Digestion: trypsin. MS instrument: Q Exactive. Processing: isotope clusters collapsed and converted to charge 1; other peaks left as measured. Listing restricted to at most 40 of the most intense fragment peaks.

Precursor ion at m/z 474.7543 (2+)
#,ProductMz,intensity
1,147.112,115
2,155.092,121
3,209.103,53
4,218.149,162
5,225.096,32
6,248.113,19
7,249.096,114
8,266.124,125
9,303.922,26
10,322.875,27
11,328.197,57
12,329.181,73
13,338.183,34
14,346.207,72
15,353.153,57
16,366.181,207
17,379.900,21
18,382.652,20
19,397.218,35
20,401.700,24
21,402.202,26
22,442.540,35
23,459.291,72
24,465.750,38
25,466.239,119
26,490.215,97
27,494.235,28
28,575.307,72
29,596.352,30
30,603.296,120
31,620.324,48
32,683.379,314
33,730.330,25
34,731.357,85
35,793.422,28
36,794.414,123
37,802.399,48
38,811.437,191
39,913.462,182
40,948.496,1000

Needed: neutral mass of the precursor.
947.494 Da, obtained as 2 × (m/z − 1.00728).

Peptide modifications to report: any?
No reportable modification.

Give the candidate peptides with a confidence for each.
#1 HQSHLQAK (0.99)

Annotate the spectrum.
147.112 y1, 218.149 y2, 225.096 internal-SH, 248.113 b2-H2O, 249.096 b2-NH3, 266.124 b2, 328.197 y3-H2O, 329.181 y3-NH3, 338.183 internal-SHL, 346.207 y3, 353.153 b3, 366.181 b6(2+), 397.218 y7-H2O(2+), 401.700 b7(2+), 459.291 y4, 465.750 precursor-H2O(2+), 466.239 precursor-NH3(2+), 490.215 b4, 575.307 a5, 596.352 y5, 603.296 b5, 683.379 y6, 731.357 b6, 793.422 y7-H2O, 794.414 y7-NH3, 802.399 b7, 811.437 y7, 948.496 precursor

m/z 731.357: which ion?
Ion: b6. m/z: 731.357. Corresponds to the first 6 residues (HQSHLQ), charge 1+.